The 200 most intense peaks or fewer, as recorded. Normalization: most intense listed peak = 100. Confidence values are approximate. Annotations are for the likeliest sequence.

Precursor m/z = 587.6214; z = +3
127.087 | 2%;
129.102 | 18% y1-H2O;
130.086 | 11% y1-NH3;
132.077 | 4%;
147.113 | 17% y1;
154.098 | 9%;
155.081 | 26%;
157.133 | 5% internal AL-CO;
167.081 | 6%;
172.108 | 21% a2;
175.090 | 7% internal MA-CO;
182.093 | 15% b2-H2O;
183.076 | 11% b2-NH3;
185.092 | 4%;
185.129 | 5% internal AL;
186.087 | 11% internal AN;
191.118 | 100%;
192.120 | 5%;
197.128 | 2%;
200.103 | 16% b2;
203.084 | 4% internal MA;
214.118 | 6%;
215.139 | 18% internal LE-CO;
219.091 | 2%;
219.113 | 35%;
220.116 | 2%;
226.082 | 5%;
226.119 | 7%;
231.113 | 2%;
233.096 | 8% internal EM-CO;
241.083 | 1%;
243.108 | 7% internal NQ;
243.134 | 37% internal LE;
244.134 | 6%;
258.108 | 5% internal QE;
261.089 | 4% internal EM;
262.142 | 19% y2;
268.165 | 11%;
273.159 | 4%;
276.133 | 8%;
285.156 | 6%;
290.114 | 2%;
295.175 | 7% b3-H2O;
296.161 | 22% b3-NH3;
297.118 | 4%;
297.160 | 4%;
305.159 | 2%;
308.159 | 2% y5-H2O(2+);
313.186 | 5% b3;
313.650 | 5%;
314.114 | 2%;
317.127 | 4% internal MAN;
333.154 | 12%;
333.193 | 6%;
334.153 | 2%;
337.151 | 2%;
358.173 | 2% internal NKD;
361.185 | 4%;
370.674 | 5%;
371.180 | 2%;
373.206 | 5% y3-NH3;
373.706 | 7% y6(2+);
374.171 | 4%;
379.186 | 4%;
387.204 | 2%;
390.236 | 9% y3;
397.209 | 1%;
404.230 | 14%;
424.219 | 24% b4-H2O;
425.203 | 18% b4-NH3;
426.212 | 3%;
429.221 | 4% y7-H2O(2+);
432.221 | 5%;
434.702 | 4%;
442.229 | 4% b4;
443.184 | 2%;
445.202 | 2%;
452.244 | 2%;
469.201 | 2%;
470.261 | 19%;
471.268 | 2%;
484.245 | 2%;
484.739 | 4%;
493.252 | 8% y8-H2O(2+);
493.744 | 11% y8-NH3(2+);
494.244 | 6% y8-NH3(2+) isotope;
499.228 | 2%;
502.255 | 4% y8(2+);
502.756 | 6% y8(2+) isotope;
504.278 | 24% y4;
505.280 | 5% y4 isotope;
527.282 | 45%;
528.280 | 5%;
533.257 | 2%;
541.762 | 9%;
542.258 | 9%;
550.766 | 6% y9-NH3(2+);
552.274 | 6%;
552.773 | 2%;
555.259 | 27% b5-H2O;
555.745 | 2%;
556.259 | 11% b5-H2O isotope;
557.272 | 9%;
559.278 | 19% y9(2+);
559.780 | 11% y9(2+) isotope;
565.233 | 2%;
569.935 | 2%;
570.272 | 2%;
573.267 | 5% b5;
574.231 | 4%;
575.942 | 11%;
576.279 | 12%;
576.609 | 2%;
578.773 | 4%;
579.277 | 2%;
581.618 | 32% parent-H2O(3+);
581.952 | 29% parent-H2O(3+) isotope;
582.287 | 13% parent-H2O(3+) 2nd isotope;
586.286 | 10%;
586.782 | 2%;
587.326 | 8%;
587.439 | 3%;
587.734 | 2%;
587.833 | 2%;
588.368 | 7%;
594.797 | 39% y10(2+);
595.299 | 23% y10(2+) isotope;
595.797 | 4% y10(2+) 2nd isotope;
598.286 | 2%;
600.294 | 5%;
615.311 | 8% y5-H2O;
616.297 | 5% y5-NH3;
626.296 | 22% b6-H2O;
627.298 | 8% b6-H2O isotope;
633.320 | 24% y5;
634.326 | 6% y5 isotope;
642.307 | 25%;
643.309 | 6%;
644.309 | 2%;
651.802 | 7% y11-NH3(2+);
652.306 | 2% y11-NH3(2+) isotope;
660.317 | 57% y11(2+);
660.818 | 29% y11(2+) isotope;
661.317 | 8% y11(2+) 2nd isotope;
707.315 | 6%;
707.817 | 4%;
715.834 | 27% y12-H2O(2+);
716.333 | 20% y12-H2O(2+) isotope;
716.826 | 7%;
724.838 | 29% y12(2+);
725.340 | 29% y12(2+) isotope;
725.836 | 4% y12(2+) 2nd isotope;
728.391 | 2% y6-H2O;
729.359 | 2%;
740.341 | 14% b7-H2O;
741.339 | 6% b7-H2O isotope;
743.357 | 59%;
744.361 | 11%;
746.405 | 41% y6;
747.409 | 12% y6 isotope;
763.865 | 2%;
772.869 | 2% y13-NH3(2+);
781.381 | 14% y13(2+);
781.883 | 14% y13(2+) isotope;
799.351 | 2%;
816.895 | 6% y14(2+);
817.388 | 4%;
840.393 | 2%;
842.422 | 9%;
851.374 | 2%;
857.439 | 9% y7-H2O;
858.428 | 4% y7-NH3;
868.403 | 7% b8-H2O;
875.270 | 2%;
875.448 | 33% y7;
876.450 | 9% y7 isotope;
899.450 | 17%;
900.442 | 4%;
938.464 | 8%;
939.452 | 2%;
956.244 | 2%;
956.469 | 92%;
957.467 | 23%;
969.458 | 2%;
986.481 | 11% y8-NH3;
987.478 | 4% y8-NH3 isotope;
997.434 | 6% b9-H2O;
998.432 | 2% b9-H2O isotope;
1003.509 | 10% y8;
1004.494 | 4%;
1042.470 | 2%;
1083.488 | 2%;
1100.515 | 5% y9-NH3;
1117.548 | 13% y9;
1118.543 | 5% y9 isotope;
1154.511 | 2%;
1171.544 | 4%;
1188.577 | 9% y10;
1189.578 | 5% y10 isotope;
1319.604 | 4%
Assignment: QALEMANQELENKDK
Certainty: almost certain
Competing matches: none close
Monoisotopic mass: 1759.8411 Da | Backbone bonds with an ion: 14 of 14 | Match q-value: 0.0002 | Residues whose order the peaks leave open: none

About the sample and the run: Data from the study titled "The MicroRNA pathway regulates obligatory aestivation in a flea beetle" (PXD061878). Sample origin: Psylliodes chrysocephalus. The sample: material: whole body, adult females (pool of 4). Peptides were produced with trypsin as the protease. Setup: Q Exactive, HCD.